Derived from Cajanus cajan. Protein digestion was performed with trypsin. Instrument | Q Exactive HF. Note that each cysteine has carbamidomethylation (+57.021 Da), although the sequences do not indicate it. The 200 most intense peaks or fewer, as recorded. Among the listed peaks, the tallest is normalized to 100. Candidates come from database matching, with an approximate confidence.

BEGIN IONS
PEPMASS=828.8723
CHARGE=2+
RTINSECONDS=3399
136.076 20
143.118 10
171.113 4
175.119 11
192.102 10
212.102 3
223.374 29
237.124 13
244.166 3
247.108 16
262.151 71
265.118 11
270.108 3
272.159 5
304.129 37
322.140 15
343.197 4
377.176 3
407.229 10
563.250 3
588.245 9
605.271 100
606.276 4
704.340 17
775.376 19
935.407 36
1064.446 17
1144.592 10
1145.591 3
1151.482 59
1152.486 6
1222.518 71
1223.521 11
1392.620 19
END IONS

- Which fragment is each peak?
  175.119 [y1 +R], 262.151 [y2 +S], 377.176 [y3 +D], 605.271 [y5 +PM], 704.340 [y6 +V], 775.376 [y7 +A], 935.407 [y8 +C], 1064.446 [y9 +E], 1151.482 [y10 +S], 1222.518 [y11 +A], 1392.620 [y13 +GI], 265.118 [b2 +YT], 322.140 [b3 +G], 588.245 [y5-17], 247.108 [b2-18], 304.129 [b3-18], 237.124 [a2], 143.118 [int GI-28], 171.113 [int GI], 272.159 [int TGI], 343.197 [int TGIA], 136.076 [immonium Y], 606.276 [y5+i], 1152.486 [y10+i], 1223.521 [y11+i]

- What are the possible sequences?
  YTGIASECAVPMDSR
Confidence: confident

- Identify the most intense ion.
  The m/z 605.271 peak is y5, meaning the last 5 residues (PMDSR), charge 1+.

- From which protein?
  RNA helicase (KK1_038376, A0A151RCB2), residues 177 to 191.

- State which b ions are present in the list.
  b2 and b3.

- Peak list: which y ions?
  y1, y2, y3, y5, y6, y7, y8, y9, y10, y11 and y13.